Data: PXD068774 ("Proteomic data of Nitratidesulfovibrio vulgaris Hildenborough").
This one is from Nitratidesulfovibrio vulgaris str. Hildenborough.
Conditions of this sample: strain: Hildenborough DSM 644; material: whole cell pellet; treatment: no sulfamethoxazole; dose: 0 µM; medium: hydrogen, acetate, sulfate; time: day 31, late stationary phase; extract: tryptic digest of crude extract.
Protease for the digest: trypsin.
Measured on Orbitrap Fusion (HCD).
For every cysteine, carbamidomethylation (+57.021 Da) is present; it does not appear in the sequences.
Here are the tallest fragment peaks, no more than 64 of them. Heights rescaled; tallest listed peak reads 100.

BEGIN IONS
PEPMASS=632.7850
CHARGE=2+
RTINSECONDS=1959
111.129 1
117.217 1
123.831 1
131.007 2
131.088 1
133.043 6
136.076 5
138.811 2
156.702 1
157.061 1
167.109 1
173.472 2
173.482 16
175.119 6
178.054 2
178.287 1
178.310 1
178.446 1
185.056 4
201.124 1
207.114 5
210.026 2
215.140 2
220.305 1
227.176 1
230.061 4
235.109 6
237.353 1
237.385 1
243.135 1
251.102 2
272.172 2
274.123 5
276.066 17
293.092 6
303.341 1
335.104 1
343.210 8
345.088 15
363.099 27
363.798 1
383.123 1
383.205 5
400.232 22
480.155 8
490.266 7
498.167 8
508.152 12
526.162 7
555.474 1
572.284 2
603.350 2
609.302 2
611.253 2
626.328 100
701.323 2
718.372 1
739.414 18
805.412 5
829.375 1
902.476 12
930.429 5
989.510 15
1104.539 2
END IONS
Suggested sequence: CDSYIPEPQR
Estimated confidence: 99%
Other candidates: none
Calculated monoisotopic mass: 1263.5554 Da
Precursor error: +0.0 ppm
Cleavages seen: 7 of 9
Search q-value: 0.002
Neutral mass: 1263.555 Da
Termini: one end was not made by the enzyme
Order taken from the database: P6-E7, P8-Q9
Fragment assignments:
a1	133.04
Imm-Y	136.08
y1	175.12
int. SY	251.10
b2	276.07
a3	335.10
b3-H2O	345.09
b3	363.10
y3-NH3	383.21
y3	400.23
a4	498.17
b4-H2O	508.15
b4	526.16
y5-NH3	609.30
y5	626.33
y6	739.41
y7	902.48
y8	989.51
y9	1104.54